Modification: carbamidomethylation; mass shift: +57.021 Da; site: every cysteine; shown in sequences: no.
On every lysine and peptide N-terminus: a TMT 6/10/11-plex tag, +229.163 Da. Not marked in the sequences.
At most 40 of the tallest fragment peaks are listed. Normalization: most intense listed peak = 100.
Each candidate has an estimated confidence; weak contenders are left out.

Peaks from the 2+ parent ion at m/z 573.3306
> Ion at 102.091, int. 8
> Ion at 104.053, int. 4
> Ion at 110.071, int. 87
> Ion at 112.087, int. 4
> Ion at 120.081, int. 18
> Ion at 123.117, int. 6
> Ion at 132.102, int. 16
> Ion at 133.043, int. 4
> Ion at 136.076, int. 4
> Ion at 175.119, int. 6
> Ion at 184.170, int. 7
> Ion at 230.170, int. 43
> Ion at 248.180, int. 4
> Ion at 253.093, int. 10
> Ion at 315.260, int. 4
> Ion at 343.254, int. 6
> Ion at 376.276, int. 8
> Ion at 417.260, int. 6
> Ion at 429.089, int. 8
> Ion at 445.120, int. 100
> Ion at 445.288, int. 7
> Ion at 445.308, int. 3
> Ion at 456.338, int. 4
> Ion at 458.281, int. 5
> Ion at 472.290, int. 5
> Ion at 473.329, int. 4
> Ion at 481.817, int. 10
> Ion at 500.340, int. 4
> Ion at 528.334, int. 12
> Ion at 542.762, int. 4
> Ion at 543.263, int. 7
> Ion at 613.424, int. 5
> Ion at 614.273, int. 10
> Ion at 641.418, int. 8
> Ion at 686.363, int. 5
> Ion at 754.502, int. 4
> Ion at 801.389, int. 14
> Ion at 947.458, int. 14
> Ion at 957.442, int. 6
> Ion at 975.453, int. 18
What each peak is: 133.043 -> Imm-C(cam), 230.170 -> whole tag, 315.260 -> a1, 343.254 -> b1, 500.340 -> a3, 528.334 -> b3, 613.424 -> a4, 641.418 -> b4, 754.502 -> b5
Assignment: IGQLLVCN
Confidence: 45%
Also possible: none

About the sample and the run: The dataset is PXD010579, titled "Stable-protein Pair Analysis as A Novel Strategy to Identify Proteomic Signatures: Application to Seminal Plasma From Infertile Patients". The sample is from Homo sapiens. Sample details: material: seminal plasma. Digested with trypsin. Data were collected with HCD fragmentation on LTQ Orbitrap Velos.